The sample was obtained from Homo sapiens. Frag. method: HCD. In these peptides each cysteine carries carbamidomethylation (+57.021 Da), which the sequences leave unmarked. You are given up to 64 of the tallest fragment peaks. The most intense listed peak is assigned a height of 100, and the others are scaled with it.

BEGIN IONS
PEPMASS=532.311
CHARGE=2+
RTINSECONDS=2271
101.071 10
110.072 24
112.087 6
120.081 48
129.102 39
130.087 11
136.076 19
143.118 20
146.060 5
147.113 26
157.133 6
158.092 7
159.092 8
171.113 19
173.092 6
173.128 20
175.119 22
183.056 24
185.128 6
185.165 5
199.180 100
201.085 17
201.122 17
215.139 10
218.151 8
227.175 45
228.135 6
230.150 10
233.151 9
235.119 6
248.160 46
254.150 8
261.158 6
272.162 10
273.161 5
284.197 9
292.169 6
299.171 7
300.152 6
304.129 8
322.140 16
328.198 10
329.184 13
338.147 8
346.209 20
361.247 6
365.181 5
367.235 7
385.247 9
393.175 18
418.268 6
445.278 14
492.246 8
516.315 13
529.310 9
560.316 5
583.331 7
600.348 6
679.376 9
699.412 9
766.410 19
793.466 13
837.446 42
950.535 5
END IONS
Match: LLASYAVQAK
Match confidence: 99%
Could also be: none in contention
Modified residues: none; Calculated monoisotopic mass: 1062.6073 Da; Share of listed intensity explained: 53%; Cleavages seen: 9 of 9; Measured neutral mass: 1062.607 Da; Order taken from the database: none
Assignments:
101.071 Q immonium
129.102 y1-H2O
130.087 y1-NH3
136.076 Y immonium
147.113 y1
199.180 a2
201.122 y2-NH3
218.151 y2
227.175 b2
254.150 internal LAS-H2O
272.162 internal LAS
299.171 internal AVQ
304.129 internal ASY-H2O
322.140 internal ASY
328.198 y3-H2O
329.184 y3-NH3
346.209 y3
367.235 b4-H2O
385.247 b4
393.175 internal ASYA
445.278 y4
516.315 y5
679.376 y6
766.410 y7
837.446 y8
950.535 y9